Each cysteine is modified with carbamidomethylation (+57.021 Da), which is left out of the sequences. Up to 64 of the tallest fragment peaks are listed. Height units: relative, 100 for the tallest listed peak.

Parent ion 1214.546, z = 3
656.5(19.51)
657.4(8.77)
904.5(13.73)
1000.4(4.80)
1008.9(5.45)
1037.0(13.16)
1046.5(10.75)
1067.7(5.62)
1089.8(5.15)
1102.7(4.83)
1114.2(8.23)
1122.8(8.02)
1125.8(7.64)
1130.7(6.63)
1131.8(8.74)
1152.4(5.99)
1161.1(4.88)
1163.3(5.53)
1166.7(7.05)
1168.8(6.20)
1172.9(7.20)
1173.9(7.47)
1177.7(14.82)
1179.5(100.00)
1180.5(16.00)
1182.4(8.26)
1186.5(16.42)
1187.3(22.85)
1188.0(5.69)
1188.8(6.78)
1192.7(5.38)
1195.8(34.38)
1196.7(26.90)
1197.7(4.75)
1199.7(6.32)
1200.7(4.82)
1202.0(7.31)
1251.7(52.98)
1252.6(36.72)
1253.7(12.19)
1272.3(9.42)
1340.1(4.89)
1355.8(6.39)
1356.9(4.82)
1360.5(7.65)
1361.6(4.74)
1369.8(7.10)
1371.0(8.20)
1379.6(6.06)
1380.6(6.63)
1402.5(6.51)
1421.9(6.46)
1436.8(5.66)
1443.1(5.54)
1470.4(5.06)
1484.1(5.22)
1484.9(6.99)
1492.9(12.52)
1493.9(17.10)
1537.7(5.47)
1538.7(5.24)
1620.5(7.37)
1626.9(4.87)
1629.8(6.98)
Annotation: 904.5 (y9), 1067.7 (y10), 1122.8 (b22-H2O 2+), 1131.8 (b22 2+), 1179.5 (y34-H2O 3+), 1186.5 (b23-H2O 2+), 1195.8 (b23 2+), 1251.7 (y12), 1252.6 (y12 13C), 1379.6 (y13), 1537.7 (y15), 1538.7 (y15 13C), 1620.5 (b32 2+)
Top candidate: SDGDTDSVSTMVVHDVEEISGTQPSYGGGTMVVQR at M+1
Posterior probability: 45%
Other candidates: SDGDTDSVSTMVVHDVEEISGTQ(+0.98)PSYGGGTMVVQR - 10%; something unlisted - 45%
Precursor neutral mass: 3640.616 Da (M+1 peak)

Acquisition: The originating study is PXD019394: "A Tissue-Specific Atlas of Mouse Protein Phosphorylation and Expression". The sample was sourced from Mus musculus. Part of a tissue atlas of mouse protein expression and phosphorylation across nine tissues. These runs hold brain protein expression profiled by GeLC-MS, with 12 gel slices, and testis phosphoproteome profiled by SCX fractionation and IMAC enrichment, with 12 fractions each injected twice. Recorded for this sample: run type: fraction series; material: brain; extract: whole proteome, in-gel tryptic digest; fraction: 3. Digestion was done with trypsin. MS instrument: LTQ Orbitrap | fragmentation: CID. MS2 resolution: low (0.5 m/z tolerance).